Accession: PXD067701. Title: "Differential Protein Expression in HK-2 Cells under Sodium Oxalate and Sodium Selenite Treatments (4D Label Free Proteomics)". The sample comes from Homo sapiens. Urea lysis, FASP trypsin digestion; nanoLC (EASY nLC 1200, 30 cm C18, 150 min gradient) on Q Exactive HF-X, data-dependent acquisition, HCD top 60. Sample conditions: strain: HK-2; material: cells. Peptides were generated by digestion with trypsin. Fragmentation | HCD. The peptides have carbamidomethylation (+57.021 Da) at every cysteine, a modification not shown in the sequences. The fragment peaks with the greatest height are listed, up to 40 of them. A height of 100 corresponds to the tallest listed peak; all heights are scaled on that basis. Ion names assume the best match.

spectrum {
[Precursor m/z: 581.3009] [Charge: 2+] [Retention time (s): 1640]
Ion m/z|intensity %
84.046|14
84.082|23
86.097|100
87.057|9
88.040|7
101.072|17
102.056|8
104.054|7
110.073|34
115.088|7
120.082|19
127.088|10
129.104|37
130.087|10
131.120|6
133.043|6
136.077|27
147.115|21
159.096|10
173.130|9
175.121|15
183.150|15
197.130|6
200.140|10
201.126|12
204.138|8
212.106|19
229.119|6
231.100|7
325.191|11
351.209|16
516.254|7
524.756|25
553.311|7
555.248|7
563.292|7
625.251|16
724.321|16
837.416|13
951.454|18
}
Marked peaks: 147.115 [y1], 625.251 [y5], 724.321 [y6], 951.454 [y8], 524.756 [y9 2+], 325.191 [b3], 129.104 [y1-H2O], 130.087 [y1-NH3], 200.140 [y2-H2O], 201.126 [y2-NH3], 183.150 [a2], 84.082 [K-NH3 immonium], 86.097 [L/I immonium], 87.057 [N immonium], 133.043 [C(cam) immonium]
Ranked matches: {"LPNLVCCSAK": 0.99}
Modified residues: only the fixed ones
Monoisotopic mass: 1160.5682 Da
Precursor error: +16.4 ppm
Bonds covered: 6 of 9
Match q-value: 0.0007
Protein match: T-complex protein 1 subunit theta (CCT8, P50990)
Position in protein: 143-152
Measured neutral mass: 1160.587 Da
Stretches of unproven order: C6-A9